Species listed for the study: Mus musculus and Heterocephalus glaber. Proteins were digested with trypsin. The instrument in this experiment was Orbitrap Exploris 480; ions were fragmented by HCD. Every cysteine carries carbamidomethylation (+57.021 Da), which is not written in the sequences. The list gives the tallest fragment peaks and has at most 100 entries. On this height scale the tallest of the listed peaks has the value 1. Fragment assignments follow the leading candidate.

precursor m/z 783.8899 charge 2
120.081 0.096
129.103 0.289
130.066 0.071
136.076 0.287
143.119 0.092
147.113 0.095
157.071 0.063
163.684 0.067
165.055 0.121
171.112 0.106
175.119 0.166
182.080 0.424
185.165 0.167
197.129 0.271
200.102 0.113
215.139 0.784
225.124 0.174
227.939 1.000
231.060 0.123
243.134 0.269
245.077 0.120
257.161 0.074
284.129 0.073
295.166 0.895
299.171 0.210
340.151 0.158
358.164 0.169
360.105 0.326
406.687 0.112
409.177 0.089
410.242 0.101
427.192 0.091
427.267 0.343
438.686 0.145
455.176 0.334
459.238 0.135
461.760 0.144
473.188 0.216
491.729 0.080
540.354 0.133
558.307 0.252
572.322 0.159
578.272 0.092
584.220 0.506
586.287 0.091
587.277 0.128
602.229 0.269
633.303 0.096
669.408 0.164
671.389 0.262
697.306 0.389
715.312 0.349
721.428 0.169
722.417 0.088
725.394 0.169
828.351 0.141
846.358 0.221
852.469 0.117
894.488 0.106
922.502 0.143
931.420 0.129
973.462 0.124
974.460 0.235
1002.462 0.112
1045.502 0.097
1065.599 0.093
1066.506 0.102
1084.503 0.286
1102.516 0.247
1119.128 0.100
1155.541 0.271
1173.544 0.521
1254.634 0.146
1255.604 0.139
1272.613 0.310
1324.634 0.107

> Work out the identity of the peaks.
y1	182.080
y2	295.166
y6	721.428
y7	852.469
y11	1324.634
b2	243.134
b3	358.164
b4	473.188
b5	602.229
b6	715.312
b7	846.358
b8	974.460
b9	1102.516
b10	1173.544
b10²⁺	587.277
b11	1272.613
b2-H2O	225.124
b3-H2O	340.151
b4-H2O	455.176
b5-H2O	584.220
b6-H2O	697.306
b7-H2O	828.351
b9-H2O	1084.503
b10-H2O	1155.541
b10-H2O²⁺	578.272
b11-NH3	1255.604
a2	215.139
internal AV-CO	143.119
internal AV	171.112
internal QA	200.102
internal DD	231.060
internal DE	245.077
internal KQ	257.161
internal QAV	299.171
internal DDE	360.105
internal KQAV	427.267
internal MKQA	459.238
imm. Y	136.076

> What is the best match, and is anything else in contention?
ELDDELMKQAVLY (prob. 0.99)

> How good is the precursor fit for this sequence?
Error +0.3 ppm vs. calculated m/z 783.8896.

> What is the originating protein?
Ketimine reductase mu-crystallin (Crym, G5BV92, Heterocephalus glaber), residues 235 to 247.

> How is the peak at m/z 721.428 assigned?
It is y6 at m/z 721.428: the last 6 residues (KQAVLY), charge 1+.